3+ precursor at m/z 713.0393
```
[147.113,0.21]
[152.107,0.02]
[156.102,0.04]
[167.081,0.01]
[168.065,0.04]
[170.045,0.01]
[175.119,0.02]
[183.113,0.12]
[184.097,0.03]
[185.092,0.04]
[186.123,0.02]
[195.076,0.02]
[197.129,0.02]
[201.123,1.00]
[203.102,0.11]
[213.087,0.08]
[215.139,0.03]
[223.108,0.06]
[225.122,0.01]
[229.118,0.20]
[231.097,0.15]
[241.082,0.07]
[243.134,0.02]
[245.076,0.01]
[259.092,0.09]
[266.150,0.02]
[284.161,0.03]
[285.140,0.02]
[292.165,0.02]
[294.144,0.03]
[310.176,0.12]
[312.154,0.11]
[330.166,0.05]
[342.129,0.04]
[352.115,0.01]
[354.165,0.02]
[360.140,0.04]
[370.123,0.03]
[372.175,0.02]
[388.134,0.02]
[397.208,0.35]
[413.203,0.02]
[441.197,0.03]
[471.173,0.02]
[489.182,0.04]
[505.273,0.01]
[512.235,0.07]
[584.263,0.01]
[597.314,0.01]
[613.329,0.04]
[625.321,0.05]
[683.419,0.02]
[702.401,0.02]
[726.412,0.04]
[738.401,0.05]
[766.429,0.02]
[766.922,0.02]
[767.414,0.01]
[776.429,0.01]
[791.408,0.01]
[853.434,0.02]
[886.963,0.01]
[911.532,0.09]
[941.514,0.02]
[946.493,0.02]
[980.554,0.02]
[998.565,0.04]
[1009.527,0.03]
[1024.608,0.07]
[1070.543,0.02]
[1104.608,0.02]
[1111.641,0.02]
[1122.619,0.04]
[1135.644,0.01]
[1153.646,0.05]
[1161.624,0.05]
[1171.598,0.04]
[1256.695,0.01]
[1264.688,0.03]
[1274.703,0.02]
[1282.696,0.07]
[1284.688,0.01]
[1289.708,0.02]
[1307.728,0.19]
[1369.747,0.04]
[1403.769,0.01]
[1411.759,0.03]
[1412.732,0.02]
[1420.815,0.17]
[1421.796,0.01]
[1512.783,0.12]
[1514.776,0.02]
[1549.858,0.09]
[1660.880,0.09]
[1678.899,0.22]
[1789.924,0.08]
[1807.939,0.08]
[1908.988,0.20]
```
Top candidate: DLTEEELGKIRDILDSYK, 99%
Modified residues: none
Molecular formula: C93H153N23O34
Precursor error: +0.5 ppm
Bond coverage: 15 of 17
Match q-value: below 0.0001
Taxon: Priestia megaterium
Measured neutral mass: 2136.096 Da
Fragment ions: 147.113 = y1, 186.123 = internal GK, 197.129 = internal LT-H2O, 201.123 = a2, 203.102 = internal TE-CO, 213.087 = internal TE-H2O, 215.139 = internal LT, 225.122 = internal EL-H2O, 229.118 = b2, 231.097 = internal TE, 241.082 = internal EE-H2O, 243.134 = internal EL, 259.092 = internal EE, 292.165 = y2-H2O, 310.176 = y2, 312.154 = b3-H2O, 330.166 = b3, 342.129 = internal TEE-H2O, 354.165 = internal EEL-H2O, 360.140 = internal TEE, 370.123 = internal EEE-H2O, 372.175 = internal EEL, 388.134 = internal EEE, 397.208 = y3, 441.197 = b4-H2O, 489.182 = internal TEEE, 505.273 = y8 2+, 512.235 = y4, 625.321 = y5, 702.401 = y12-NH3 2+, 738.401 = y6, 766.429 = y13-H2O 2+, 766.922 = y13-NH3 2+, 853.434 = y7, 946.493 = y16-NH3 2+, 1009.527 = y8, 1104.608 = y9-H2O, 1122.619 = y9, 1284.688 = b11, 1289.708 = y11-H2O, 1307.728 = y11, 1420.815 = y12, 1512.783 = b13, 1549.858 = y13, 1660.880 = y14-H2O, 1678.899 = y14, 1789.924 = y15-H2O, 1807.939 = y15, 1908.988 = y16

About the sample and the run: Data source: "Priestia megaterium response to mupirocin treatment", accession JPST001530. organism=Priestia megaterium NBRC 15308 = ATCC 14581. The sample: strain: NBRC 15308 (ATCC 14581). Protease: trypsin. The experiment used Q Exactive as its mass spectrometer.